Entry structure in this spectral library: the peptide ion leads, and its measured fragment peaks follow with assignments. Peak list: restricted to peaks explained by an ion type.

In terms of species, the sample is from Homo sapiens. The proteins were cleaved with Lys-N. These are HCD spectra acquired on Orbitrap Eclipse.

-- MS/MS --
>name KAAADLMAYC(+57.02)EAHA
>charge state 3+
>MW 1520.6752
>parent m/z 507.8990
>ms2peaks
570.322, 1.000 <b6>
136.075, 0.821 <immonium Y>
587.223, 0.562 <y5>
227.114, 0.485 <y2>
750.285, 0.481 <y6>
701.363, 0.399 <b7>
821.319, 0.356 <y7>
457.240, 0.307 <b5>
772.395, 0.208 <b8>
298.150, 0.175 <y3>
427.194, 0.162 <y4>
209.103, 0.152 <y2-H2O>
207.113, 0.135 <AY-CO internal>
439.230, 0.113 <b5-H2O>
375.648, 0.107 <y6++>
732.280, 0.095 <y6-H2O>
371.194, 0.083 <AADL internal>
361.116, 0.079 <C(+57.02)EA internal>
498.173, 0.067 <C(+57.02)EAH internal>
524.178, 0.060 <AYC(+57.02)E internal>
290.078, 0.058 <C(+57.02)E internal>
133.043, 0.056 <immonium C(cam)>
552.309, 0.051 <b6-H2O>
338.144, 0.051 <EAH internal>
342.215, 0.050 <b4>
235.109, 0.041 <AY internal>
271.179, 0.040 <b3>
329.146, 0.040 <AAAD internal>
P(correct): 0.99

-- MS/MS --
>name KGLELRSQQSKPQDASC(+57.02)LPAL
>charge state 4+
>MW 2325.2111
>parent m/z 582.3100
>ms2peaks
300.191, 1.000 <y3>
638.652, 0.852 <b17+++>
169.097, 0.850 <b2-NH3>
585.310, 0.678 <b16+++>
141.102, 0.671 <b3-H2O++>
132.102, 0.585 <y1>
957.484, 0.569 <b17++>
676.351, 0.513 <b18+++>
133.043, 0.395 <immonium C(cam)>
1014.514, 0.340 <y18++>
556.297, 0.327 <b15+++>
798.439, 0.262 <b14++>
203.138, 0.259 <y2>
740.923, 0.235 <b13++>
341.144, 0.220 <PQD internal>
868.961, 0.217 <b16-NH3++>
564.305, 0.215 <b10++>
P(correct): 0.99

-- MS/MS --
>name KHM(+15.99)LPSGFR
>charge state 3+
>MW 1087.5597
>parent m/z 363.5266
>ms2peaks
466.239, 1.000 <y4>
563.287, 0.964 <y5>
379.209, 0.458 <y3>
175.118, 0.339 <y1>
282.153, 0.320 <y5++>
462.281, 0.305 <b4-CH4SO>
526.286, 0.258 <b4>
413.193, 0.225 <b3>
P(correct): 0.99

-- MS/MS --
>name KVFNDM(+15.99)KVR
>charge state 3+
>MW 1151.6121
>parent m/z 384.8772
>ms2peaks
120.080, 1.000 <immonium F>
243.164, 0.740 <y4-CH4SO++>
463.230, 0.695 <y7++>
274.188, 0.686 <y2>
431.231, 0.554 <y7-CH4SO++>
714.391, 0.515 <y6-CH4SO>
175.119, 0.501 <y1>
512.765, 0.488 <y8++>
402.280, 0.425 <y3>
480.765, 0.318 <y8-CH4SO++>
587.282, 0.317 <b5-NH3>
485.320, 0.299 <y4-CH4SO>
379.203, 0.293 <p-NH3+++>
275.161, 0.280 <y4++>
363.545, 0.277 <p-CH4SO+++>
389.699, 0.236 <y6++>
778.391, 0.235 <y6>
472.261, 0.212 <b4-NH3>
604.311, 0.186 <b5>
P(correct): 0.99